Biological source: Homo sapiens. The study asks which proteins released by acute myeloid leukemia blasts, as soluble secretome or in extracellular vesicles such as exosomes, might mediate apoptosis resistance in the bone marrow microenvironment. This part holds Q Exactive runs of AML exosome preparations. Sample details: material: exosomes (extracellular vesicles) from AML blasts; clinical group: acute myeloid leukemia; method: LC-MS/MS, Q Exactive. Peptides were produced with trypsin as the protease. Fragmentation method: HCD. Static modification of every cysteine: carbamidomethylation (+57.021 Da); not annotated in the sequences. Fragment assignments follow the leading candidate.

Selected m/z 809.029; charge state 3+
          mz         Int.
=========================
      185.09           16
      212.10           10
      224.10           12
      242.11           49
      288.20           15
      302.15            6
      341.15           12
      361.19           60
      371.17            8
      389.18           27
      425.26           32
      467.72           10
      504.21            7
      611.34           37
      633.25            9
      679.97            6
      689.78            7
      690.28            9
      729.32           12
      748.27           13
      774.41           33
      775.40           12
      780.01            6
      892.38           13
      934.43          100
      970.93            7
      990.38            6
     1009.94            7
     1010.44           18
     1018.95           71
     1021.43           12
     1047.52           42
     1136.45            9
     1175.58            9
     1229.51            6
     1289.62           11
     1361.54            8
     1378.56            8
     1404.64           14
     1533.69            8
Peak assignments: 288.20: y2 +IR; 425.26: y3 +H; 611.34: y4 +W; 774.41: y5 +Y; 934.43: y6 +C; 467.72: y6++; 1047.52: y7 +I; 1175.58: y8 +Q; 1289.62: y9 +N; 1404.64: y10 +D; 1533.69: y11 +E; 1018.95: y15++; 780.01: y18+++ +PGF; 185.09: b2 +SP; 242.11: b3 +G; 389.18: b4 +F; 729.32: b7 +PNE; 892.38: b8 +Y; 1021.43: b9 +E; 1136.45: b10 +D; 1378.56: b12 +NQ; 1009.94: y15-H2O++; 1010.44: y15-NH3++; 224.10: b3-H2O; 371.17: b4-H2O; 1361.54: b12-NH3; 361.19: a4; 212.10: int PN; 302.15: int PGF; 341.15: int PNE; 504.21: int PNEY; 633.25: int PNEYE; 748.27: int PNEYED
Top candidate: SPGFPNEYEDNQICYWHIR
Confidence: 98%
PTMs: only the fixed ones
Formula: C109H149N29O33S
Bonds covered: 15 of 18
From protein: Tumor necrosis factor-inducible gene 6 protein (TNFAIP6, P98066)
Protein positions: 148-166
Taxon: Homo sapiens
Stretches of unproven order: P5-E7, I18-R19